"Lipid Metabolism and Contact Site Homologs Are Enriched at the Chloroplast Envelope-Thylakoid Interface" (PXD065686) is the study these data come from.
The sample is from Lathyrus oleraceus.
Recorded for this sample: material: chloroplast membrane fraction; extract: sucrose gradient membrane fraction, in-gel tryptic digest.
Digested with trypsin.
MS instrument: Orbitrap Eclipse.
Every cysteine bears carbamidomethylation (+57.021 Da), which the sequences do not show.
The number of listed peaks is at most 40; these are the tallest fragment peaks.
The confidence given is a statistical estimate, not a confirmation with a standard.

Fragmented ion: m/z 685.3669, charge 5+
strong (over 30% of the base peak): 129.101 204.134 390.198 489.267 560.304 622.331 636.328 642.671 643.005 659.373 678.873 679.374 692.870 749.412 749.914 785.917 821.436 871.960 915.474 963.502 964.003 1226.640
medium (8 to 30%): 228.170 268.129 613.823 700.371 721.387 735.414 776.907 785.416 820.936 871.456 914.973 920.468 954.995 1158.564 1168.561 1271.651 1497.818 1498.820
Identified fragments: 204.134 -> y2+ +GK, 390.198 -> y4+ +GE, 489.267 -> y5+ +V, 560.304 -> y6+ +A, 659.373 -> y7+ +V, 1226.640 -> y13+, 613.823 -> y13++, 721.387 -> y15++ +SK, 785.416 -> y16++ +Q, 820.936 -> y17++ +A, 871.456 -> y18++ +T, 914.973 -> y19++ +S, 963.502 -> y20++ +P, 642.671 -> y20+++, 228.170 -> b2+ +VK, 915.474 -> b8+, 1158.564 -> b11+ +EGG, 1271.651 -> b12+ +I, 636.328 -> b12++, 692.870 -> b13++ +L, 1497.818 -> b14+ +L, 749.412 -> b14++, 129.101 -> y1-H2O+, 776.907 -> y16-NH3++, 954.995 -> y20-NH3++, 643.005 -> y20+++ isotope, 749.914 -> b14++ isotope, 785.917 -> y16++ isotope, 821.436 -> y17++ isotope, 871.960 -> y18++ isotope, 964.003 -> y20++ isotope, 1498.820 -> b14+ isotope
Peptide call: VKEAEEKTEGGILLPSTAQSKPQGGEVVAVGEGK, 0.99
Error: +1.2 ppm
Bond coverage: 17 of 33